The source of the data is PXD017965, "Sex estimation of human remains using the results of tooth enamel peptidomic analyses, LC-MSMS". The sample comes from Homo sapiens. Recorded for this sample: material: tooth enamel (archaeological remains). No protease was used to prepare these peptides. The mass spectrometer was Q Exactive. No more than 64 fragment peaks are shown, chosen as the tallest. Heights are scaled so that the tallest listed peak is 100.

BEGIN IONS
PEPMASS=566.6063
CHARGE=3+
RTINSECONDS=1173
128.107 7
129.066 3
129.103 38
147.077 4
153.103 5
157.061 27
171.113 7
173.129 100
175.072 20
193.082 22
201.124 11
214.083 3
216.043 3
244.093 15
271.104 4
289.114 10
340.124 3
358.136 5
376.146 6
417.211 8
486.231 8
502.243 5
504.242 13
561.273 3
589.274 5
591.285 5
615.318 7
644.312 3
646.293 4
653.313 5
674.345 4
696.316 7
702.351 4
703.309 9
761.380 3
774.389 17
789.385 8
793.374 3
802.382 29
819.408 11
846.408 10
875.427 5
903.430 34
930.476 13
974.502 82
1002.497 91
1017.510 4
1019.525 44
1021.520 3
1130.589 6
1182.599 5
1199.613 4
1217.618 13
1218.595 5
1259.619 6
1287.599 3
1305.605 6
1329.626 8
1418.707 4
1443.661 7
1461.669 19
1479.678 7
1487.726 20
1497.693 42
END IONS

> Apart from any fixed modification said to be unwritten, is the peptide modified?
No.

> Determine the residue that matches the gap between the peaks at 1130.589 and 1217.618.
They sit 87.029 apart, and that matches serine (S) (residue mass 87.032).

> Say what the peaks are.
y2 +SS at 193.082, y8 at 696.316, y18 at 1497.693, b2 +SI at 201.124, b7 at 615.318, b8 +S at 702.351, b9 +S at 789.385, b10 +G at 846.408, b11 +G at 903.430, b12 +V at 1002.497, b13 +K at 1130.589, b14 +S at 1217.618, b17 +SGG at 1418.707, y2-H2O at 175.072, y5-H2O at 376.146, y18-H2O at 1479.678, b14-H2O at 1199.613, b15-NH3++ at 644.312, b18-H2O at 1487.726, a2 at 173.129, a12 at 974.502, int. IG at 171.113, int. SSGG at 289.114

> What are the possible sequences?
SIGGRGSSSGGVKSSGGSSS
Confidence: confident, 99%